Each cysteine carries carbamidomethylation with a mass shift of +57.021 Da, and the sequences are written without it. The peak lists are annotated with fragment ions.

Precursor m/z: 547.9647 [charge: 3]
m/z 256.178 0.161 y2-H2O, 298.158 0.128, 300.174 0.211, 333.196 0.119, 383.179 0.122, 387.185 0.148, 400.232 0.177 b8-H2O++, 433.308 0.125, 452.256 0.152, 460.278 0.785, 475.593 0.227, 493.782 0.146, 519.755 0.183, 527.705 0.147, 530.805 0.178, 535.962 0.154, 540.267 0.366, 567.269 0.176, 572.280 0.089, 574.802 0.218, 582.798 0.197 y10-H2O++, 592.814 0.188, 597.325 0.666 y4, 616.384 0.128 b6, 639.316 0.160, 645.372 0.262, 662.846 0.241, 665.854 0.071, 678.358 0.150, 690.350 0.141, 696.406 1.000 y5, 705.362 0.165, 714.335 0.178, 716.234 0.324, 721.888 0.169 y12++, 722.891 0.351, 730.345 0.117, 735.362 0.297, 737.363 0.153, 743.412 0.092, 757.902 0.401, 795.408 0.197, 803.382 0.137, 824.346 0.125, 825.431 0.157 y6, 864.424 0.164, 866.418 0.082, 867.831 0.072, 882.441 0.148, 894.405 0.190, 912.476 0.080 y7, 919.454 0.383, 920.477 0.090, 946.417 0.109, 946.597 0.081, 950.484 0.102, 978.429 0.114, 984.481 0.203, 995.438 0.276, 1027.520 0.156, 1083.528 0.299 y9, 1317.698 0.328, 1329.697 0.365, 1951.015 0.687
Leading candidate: KALFVGNSEVHWVR (prob. 0.99)
Modifications: none; Calculated mass: 1640.8787 Da; Error: -3.9 ppm; Matched intensity: 22%; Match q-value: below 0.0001; From protein: tRNA-specific 2-thiouridylase MnmA (mnmA, A5FHA9); Precursor neutral mass: 1640.872 Da; Order not shown by the fragments: K1-A2, L3-V5, H11-R14

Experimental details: The sample is from Flavobacterium johnsoniae. Enzymatic digestion was performed using trypsin. The instrument used was timsTOF Pro.